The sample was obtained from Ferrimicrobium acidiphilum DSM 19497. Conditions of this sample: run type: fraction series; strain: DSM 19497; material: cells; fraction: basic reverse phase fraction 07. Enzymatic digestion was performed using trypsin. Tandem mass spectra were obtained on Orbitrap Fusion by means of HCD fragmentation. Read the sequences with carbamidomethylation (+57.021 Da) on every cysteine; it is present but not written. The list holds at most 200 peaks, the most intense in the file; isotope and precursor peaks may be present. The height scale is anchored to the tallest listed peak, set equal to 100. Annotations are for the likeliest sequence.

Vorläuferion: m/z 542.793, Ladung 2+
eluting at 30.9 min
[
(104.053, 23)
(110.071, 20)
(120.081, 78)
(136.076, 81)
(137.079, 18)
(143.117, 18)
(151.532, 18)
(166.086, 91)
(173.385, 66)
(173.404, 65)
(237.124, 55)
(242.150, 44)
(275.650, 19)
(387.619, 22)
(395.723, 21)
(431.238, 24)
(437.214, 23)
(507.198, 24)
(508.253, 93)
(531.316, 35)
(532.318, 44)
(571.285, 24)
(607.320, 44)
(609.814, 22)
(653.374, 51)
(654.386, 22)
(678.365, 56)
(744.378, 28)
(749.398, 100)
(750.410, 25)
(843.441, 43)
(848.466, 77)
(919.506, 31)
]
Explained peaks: 166.086 is y1, 237.124 is y2, 744.378 is y7, 843.441 is y8, 242.150 is b3, 678.365 is b7, 749.398 is b8, 848.466 is b9, 919.506 is b10, 437.214 is internal-VAEH, 110.071 is imm(H), 120.081 is imm(F)
Possible peptides:
* AGIVAEHAVAF (very high)
Modifications: none | Formula: C50H77N13O14 | Monoisotopic mass: 1083.5713 Da | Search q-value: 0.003 | Protein: Carbon monoxide dehydrogenase large chain (cutL4, A0A0D8FQ56)